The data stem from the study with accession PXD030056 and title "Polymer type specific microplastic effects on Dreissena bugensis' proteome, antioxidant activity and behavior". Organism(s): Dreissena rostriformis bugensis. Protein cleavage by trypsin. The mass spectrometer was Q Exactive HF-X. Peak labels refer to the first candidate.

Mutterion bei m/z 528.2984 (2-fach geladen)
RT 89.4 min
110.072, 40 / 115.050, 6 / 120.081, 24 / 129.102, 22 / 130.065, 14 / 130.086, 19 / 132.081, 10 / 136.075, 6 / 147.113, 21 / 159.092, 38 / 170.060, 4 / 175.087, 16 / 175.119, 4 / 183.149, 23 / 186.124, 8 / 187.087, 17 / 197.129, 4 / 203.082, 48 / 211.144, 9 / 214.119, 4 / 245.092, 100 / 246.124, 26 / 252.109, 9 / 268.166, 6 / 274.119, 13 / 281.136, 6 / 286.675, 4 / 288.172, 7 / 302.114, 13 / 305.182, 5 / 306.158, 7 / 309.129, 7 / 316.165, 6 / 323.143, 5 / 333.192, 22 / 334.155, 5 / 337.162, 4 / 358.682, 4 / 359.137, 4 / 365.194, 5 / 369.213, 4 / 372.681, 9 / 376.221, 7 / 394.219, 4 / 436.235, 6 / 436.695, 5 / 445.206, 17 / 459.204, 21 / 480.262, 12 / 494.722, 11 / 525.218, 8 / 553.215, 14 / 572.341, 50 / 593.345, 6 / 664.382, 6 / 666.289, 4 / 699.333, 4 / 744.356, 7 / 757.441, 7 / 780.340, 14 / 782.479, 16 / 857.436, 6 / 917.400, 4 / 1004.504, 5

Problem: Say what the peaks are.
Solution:
129.102  y1-H2O
130.086  y1-NH3
147.113  y1
159.092  W immonium
186.124  y2-H2O
246.124  a2
268.166  internal-PVA
274.119  b2
286.675  y6++
305.182  y3
369.213  internal-PVAT
376.221  y4
572.341  y6
782.479  y8

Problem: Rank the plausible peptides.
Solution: SWPIPVATGK, 99%

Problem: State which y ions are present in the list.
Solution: y1, y3, y4, y6 and y8.

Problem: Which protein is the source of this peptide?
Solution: HP domain-containing protein (DPMN_188841, A0A9D4IBQ5, Dreissena polymorpha), residues 378 to 387.

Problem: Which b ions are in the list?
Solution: b2.

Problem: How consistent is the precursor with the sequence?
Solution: The calculated m/z is 528.2978, so the error is +1.1 ppm.